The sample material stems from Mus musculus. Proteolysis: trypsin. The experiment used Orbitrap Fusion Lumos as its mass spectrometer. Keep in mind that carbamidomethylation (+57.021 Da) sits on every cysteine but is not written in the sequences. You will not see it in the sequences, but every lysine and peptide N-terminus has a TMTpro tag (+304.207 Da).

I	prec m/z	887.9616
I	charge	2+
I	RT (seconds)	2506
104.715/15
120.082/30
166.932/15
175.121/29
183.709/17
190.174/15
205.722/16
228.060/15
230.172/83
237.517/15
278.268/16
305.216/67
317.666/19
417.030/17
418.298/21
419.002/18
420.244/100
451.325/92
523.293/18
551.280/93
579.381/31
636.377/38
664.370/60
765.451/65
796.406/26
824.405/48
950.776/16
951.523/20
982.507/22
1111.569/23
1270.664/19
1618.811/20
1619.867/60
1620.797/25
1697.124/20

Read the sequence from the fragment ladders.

The 2+ precursor at m/z 887.9616 corresponds to a neutral mass of 1773.909 Da.

y series, reading in from the C-terminus, initial value water plus a proton (19.018):
y1 451.325: +432.307 = K(+304.21)
y2 579.381: +128.056 = Q
y ion 765.451: +186.070 = a gap consistent with W, or A + D, or E + G
y ion 951.523: +186.072 = W
y ion 1111.569: +160.046 = C(+57.02)
From the last y ion to the whole peptide (MH+): 663.35 = residues left unassigned

b ions: N-terminus first, starting mass one proton (1.007):
b1 420.244: +419.237 = D with the terminal +304.21
b2 551.280: +131.036 = M
b3 664.370: +113.090 = L/I
b4 824.405: +160.035 = C(+57.02)

What the steps support is DMLCW[186.070]QK; they leave the rest open. L = Leu or Ile.

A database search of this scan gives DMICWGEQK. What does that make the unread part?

- GE: calculated 186.064, observed 186.070
The whole peptide comes to 1773.904 Da, against 1773.909 measured.

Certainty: 0.99
Assignments: y1 (451.325), y2 (579.381), y4 (765.451), y5 (951.523), y6 (1111.569), b1 (420.244), b2 (551.280), b3 (664.370), b4 (824.405), a2 (523.293), a3 (636.377), a4 (796.406), cleaved tag (305.216)